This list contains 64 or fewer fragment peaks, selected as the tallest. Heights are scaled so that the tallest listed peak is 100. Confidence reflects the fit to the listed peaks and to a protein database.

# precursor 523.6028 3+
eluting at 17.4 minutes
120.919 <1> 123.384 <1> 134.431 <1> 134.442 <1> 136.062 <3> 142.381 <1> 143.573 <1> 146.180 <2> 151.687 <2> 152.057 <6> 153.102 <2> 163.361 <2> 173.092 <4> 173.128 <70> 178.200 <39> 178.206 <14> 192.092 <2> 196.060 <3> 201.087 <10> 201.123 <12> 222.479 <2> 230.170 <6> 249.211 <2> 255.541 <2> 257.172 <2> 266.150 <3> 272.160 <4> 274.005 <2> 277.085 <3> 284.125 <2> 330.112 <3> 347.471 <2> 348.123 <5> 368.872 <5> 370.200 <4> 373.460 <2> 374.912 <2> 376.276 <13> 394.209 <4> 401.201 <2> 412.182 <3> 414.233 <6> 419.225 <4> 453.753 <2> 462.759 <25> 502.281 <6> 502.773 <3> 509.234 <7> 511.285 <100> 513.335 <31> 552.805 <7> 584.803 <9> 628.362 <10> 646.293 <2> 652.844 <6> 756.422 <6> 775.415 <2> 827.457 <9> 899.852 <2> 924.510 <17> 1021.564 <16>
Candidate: TVAEM(+15.99)PPAQDHK(+229.16)
Probability correct: 0.99
Elemental formula: C64[13C]4H110N17[15N]O22S
Calculated monoisotopic mass: 1567.7867 Da
Share of listed intensity explained: 77%
Bonds covered: 10 of 11
Protein's organism: Mus musculus
Observed mass: 1567.787 Da
Fragment matches:
- int(AE-CO), 173.092
- a2, 173.128
- int(AE), 201.087
- b2, 201.123
- intact tag, 230.170
- y2^2, 257.172
- int(PPA), 266.150
- b3, 272.160
- int(EM(+15.99)), 277.085
- int(AEM(+15.99)-H2O), 330.112
- int(AEM(+15.99)), 348.123
- y4-NH3^2, 370.200
- y1, 376.276
- int(PPAQ), 394.209
- b4, 401.201
- int(PAQD), 412.182
- y5^2, 414.233
- y6-H2O^2, 453.753
- y6^2, 462.759
- y7-H2O^2, 502.281
- y7-NH3^2, 502.773
- int(PPAQD), 509.234
- y7^2, 511.285
- y2, 513.335
- y8-CH4SO^2, 552.805
- y8^2, 584.803
- y3, 628.362
- int(PPAQDH), 646.293
- y4, 756.422
- y5, 827.457
- y6, 924.510
- y7, 1021.564

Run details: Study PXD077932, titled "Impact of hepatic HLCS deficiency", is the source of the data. Species sampled: Mus musculus. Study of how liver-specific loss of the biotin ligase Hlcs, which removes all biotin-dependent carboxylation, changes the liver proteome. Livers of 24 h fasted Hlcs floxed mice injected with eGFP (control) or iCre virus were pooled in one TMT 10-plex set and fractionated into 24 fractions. Experimental condition: run type: fraction series; material: liver; genotype: Hlcs floxed; time: 24 h fasted; tmt mix: eGFP-injected control and iCre-injected Hlcs liver knockout; fraction: 19. Proteins were subjected to digestion with trypsin. Precursors were fragmented using HCD; instrument: Orbitrap Fusion Lumos.